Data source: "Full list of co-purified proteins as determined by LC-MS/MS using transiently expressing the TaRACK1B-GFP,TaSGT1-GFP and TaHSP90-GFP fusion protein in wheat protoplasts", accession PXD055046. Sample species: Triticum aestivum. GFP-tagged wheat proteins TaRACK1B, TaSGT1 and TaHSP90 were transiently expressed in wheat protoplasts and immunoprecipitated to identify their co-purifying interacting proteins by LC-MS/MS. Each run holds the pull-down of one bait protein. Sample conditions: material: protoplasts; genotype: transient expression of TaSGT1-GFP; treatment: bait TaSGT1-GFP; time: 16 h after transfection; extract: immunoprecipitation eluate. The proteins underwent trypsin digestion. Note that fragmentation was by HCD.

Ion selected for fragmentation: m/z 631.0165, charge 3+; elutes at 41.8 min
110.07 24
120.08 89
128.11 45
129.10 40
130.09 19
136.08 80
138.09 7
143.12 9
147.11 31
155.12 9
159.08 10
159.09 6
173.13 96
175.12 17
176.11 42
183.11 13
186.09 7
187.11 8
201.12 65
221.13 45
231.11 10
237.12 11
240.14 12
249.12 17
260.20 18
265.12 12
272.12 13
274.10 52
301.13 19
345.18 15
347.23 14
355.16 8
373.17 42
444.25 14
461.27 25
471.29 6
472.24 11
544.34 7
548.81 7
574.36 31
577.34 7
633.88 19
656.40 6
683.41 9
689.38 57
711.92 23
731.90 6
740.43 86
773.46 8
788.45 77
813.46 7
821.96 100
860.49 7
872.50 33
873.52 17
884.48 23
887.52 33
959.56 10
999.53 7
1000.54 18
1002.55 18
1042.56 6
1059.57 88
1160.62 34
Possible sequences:
1. FTYGGVILRPGFIHGTR (confident, 99%)
Mods: none | Elemental formula: C89H135N25O21 | Monoisotopic mass: 1890.0264 Da | Precursor error: +0.7 ppm | Cleavages seen: 9 of 16 | Order not shown by the fragments: L8-R9, P10-T16
Ion assignments: 175.12 y1 | 884.48 y8 | 577.34 y10^2+ | 633.88 y11^2+ | 683.41 y12^2+ | 711.92 y13^2+ | 740.43 y14^2+ | 821.96 y15^2+ | 872.50 y16^2+ | 249.12 b2 | 813.46 y15-NH3^2+ | 231.11 b2-H2O | 221.13 a2 | 110.07 H immonium | 120.08 F immonium | 136.08 Y immonium